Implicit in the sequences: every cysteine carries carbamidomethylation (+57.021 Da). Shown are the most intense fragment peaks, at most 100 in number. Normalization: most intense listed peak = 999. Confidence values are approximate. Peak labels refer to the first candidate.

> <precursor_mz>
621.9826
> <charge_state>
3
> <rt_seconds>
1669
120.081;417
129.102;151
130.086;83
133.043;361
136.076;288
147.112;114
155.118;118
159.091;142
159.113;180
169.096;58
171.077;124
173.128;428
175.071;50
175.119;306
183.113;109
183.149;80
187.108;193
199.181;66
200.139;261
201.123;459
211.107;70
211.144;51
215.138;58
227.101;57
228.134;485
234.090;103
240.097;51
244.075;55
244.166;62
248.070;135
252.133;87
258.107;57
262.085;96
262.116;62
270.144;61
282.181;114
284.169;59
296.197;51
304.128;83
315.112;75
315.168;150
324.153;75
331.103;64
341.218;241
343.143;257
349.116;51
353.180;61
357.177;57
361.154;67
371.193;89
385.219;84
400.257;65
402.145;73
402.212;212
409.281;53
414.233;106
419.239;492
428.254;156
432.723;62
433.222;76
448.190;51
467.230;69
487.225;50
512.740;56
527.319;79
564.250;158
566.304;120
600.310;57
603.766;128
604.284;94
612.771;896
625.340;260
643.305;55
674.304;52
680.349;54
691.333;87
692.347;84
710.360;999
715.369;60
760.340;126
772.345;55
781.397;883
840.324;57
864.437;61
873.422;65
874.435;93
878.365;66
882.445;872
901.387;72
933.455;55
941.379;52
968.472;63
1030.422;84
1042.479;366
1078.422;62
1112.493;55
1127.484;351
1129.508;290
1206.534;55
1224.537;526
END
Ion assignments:
- y10 2+, 612.77
- y10, 1224.54
- y9, 1127.48
- internal-LNI, 341.22
- b2, 187.11
- a2, 159.11
- y9 2+, 564.25
- y1-H2O, 129.10
- internal-SLN, 315.17
- y10-H2O 2+, 603.77
- y1, 147.11
- b3-H2O, 282.18
- b4, 414.23
- y3, 385.22
- y8, 1030.42
- y1-NH3, 130.09
- b5, 527.32
- internal-PPE, 324.15
- y7, 901.39
- y2, 284.17
- b2-H2O, 169.10
- y5, 643.31
- y10-H2O, 1206.53
- y6, 772.35
Proposed sequence: VSLNILPPEEEEETHK
How sure: 99%
PTMs: none
Intensity explained: 25%
Cleavages seen: 12 of 15
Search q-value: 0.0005
Source protein: Trem-like transcript 1 protein (TREML1, Q86YW5)
Residues: 118-133
Neutral mass: 1862.926 Da
Residues whose order the peaks leave open: V1-S2, L3-N4

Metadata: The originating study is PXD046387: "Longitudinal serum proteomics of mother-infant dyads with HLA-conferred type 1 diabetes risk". This sample is of Homo sapiens origin. Sample conditions: material: cord blood serum; clinical group: HLA-conferred type 1 diabetes risk; time: birth. Enzyme used for proteolysis: trypsin. These are HCD spectra acquired on Q Exactive HF.